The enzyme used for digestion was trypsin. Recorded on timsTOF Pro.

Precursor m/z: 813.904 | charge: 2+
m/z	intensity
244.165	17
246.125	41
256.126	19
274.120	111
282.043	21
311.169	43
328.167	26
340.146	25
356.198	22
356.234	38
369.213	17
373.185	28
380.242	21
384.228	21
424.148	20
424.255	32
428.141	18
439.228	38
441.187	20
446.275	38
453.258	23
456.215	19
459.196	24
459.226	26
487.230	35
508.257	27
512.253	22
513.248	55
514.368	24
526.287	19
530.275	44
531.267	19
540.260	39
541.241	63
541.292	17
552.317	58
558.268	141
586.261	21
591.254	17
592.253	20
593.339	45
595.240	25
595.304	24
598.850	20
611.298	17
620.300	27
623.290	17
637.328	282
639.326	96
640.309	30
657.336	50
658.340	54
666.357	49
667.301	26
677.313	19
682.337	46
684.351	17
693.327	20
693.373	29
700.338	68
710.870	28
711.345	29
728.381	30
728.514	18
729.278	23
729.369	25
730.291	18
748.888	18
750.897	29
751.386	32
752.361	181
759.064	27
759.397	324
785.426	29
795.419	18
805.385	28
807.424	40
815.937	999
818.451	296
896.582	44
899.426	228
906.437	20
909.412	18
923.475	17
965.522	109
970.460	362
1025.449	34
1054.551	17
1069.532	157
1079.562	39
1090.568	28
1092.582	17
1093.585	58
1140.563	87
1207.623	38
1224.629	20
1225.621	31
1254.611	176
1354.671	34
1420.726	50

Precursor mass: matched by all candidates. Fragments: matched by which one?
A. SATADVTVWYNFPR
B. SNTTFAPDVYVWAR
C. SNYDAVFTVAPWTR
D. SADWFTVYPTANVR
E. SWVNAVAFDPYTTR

Option E. b and y ions matched: 1 for A, 0 for B, 0 for C, 0 for D and 13 for E.

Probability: 0.99
Annotated peaks: 246.125 [a_2], 274.120 [b_2], 373.185 [b_3], 487.230 [b_4], 530.275 [a_5], 540.260 [b_5-H2O], 541.241 [b_5-NH3], 558.268 [b_5], 620.300 [y_5-NH3], 637.328 [y_5], 639.326 [b_6-H2O], 640.309 [b_6-NH3], 657.336 [b_6], 711.345 [b_7-NH3], 728.381 [b_7], 752.361 [y_6], 805.385 [precursor-NH3^2+], 899.426 [y_7], 970.460 [y_8], 1069.532 [y_9], 1140.563 [y_10], 1254.611 [y_11]
Likely interfering peptide: FAGQMGIQLFETSAK, charge 2, m/z 814.41; its peaks: 592.253 [b_6], 682.337 [y_6], 1093.585 [y_10], 1224.629 [y_11]